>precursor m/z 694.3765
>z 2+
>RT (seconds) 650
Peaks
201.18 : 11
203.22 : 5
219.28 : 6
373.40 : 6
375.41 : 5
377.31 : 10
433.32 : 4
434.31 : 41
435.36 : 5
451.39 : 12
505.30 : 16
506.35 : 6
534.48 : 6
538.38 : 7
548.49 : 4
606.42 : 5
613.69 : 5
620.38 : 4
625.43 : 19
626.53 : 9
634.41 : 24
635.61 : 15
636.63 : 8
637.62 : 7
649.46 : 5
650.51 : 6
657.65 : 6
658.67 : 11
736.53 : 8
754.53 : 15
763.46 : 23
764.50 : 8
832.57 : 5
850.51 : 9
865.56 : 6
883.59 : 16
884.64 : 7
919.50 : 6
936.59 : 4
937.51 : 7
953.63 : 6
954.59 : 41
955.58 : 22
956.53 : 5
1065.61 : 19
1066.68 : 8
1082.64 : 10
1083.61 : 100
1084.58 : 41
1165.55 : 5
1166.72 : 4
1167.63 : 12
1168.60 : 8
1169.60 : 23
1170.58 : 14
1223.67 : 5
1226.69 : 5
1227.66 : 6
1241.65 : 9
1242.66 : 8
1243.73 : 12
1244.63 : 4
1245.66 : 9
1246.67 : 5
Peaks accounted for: [(434.31, "b1"), (435.36, "b1 isotope"), (451.39, "y1"), (505.30, "b2"), (506.35, "b2 isotope"), (538.38, "y2"), (606.42, "a3"), (625.43, "y3"), (626.53, "y3 isotope"), (634.41, "b3"), (736.53, "y4-H2O"), (754.53, "y4"), (763.46, "b4"), (764.50, "b4 isotope"), (832.57, "b5-H2O"), (850.51, "b5"), (865.56, "y5-H2O"), (883.59, "y5"), (884.64, "y5 isotope"), (919.50, "b6-H2O"), (936.59, "y6-H2O"), (954.59, "y6"), (955.58, "y6 isotope")]
Ranking:
* [iTRAQ8plex]-EAEESSK[iTRAQ8plex], probability 99%
Modifications: an iTRAQ 8-plex tag on the N-terminus and an iTRAQ 8-plex tag on K7; Intensity explained: 41%; Bond coverage: 6 of 6; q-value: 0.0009; Residues the ladder does not order: none

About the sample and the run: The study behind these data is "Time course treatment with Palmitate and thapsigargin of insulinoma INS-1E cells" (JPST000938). Sample: Rattus rattus. Recorded for this sample: material: INS-1E insulinoma cells; strain: INS-1E. Protease: trypsin. Setup: LTQ Orbitrap Velos, CID. The fragment scans are low resolution (about ±0.5 m/z).